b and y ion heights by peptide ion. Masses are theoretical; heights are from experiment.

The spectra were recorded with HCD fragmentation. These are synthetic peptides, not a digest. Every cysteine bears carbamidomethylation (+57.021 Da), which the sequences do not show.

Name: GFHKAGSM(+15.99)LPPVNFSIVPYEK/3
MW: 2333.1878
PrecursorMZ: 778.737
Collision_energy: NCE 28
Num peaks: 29
147.113 13 y1
276.155 10 y2
342.156 13 b3
416.692 10 b8++
418.232 3 y7++
439.219 3 y3
470.251 5 b4
473.234 23 b9++
521.761 31 b10++
536.271 76 y4
570.287 8 b11++
598.310 3 b6
619.821 10 b12++
635.340 16 y5
676.843 8 b13++
685.342 3 b7
695.374 100 y12++
748.424 6 y6
750.377 5 b14++
832.377 8 b8
835.456 21 y7
899.969 3 b17++
945.461 44 b9
982.524 13 y8
1096.567 21 y9
1195.636 6 y10
1238.635 3 b12
1292.688 24 y11
1389.741 15 y12

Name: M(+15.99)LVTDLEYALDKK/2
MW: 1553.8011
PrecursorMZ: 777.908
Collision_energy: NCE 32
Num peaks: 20
147.113 8 y1
261.127 75 b2
275.208 21 y2
360.195 76 b3
390.235 12 y3
461.243 4 b4
503.319 15 y4
574.356 17 y5
576.270 4 b5
598.314 7 y10++
647.848 6 y11++
689.354 3 b6
737.419 25 y6
866.462 20 y7
979.546 22 y8
1052.497 4 b9
1094.573 28 y9
1195.620 100 y10
1294.689 52 y11
1407.773 6 y12

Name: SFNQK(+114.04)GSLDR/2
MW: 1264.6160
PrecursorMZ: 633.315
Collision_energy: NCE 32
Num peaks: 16
175.119 21 y1
235.108 16 b2
290.146 8 y2
349.151 6 b3
395.214 3 y6++
403.230 7 y3
459.244 8 y7++
477.209 7 b4
490.262 13 y4
516.265 15 y8++
547.283 100 y5
589.799 3 y9++
719.347 4 b5
789.421 47 y6
917.480 27 y7
1031.523 37 y8

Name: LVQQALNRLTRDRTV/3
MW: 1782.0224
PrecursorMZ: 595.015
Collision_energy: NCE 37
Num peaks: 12
213.160 59 b2
341.218 18 b3
375.235 59 y3
490.262 18 y4
565.823 6 y9++
622.365 6 y10++
657.884 29 y11++
704.905 59 b12++
721.913 35 y12++
747.411 18 y6
785.942 100 y13++
835.476 29 y14++

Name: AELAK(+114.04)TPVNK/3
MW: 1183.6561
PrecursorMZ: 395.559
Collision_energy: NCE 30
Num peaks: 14
147.113 23 y1
201.087 79 b2
229.142 19 y4++
261.156 64 y2
314.171 22 b3
360.224 14 y3
385.208 9 b4
400.735 7 y6++
436.253 12 y7++
457.277 100 y4
492.795 8 y8++
558.325 44 y5
800.462 9 y6
871.500 12 y7

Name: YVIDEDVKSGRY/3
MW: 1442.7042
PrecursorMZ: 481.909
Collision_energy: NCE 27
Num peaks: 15
263.139 29 b2
305.669 4 y5++
355.203 15 y6++
395.204 3 y3
412.717 4 y7++
477.238 19 y8++
482.236 19 y4
534.751 30 y9++
591.293 100 y10++
610.331 10 y5
640.828 19 y11++
709.399 4 y6
824.426 3 y7
953.469 3 y8
1068.496 2 y9

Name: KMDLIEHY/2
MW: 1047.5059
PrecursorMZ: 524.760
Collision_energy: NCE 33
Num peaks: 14
182.081 30 y1
260.143 7 b2
319.140 100 y2
375.170 6 b3
434.223 22 b7++
448.183 38 y3
488.254 7 b4
561.267 12 y4
601.338 9 b5
674.351 19 y5
730.380 31 b6
789.378 51 y6
867.439 10 b7
920.418 53 y7

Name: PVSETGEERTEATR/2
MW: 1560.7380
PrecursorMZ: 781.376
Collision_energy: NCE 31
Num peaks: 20
175.119 88 y1
197.128 41 b2
276.167 6 y2
284.160 16 b3
347.204 80 y3
413.203 18 b4
431.723 25 y7++
496.244 5 y8++
524.755 6 y9++
575.278 100 y10++
577.294 22 y5
639.800 6 y11++
683.316 31 y12++
700.315 23 b7
732.850 8 y13++
733.395 29 y6
862.438 38 y7
1215.549 44 b11
1286.586 7 b12
1387.634 34 b13

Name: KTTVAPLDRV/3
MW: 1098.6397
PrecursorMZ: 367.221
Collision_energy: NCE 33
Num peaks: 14
118.086 3 y1
195.111 2 y3++
230.150 11 b2
274.187 36 y2
300.179 64 y5++
331.198 13 b3
385.232 3 y7++
389.214 54 y3
430.266 47 b4
486.280 1 y9++
501.303 26 b5
502.298 96 y4
599.351 100 y5
670.388 4 y6

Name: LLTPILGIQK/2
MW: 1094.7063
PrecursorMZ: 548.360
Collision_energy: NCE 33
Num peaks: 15
147.113 10 y1
227.175 91 b2
275.171 14 y2
328.223 20 b3
336.226 1 y6++
384.753 52 y7++
388.255 6 y3
425.276 5 b4
435.276 19 y8++
445.277 38 y4
558.361 55 y5
671.445 22 y6
768.498 100 y7
869.545 49 y8
982.630 5 y9

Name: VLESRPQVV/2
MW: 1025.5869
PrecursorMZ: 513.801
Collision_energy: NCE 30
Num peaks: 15
118.086 5 y1
213.160 34 b2
217.155 4 y2
342.202 3 b3
405.727 8 b7++
442.266 3 y4
455.261 6 b8++
464.267 4 y8++
585.336 5 b5
598.367 2 y5
685.399 24 y6
810.447 13 b7
814.442 100 y7
909.515 6 b8
927.526 23 y8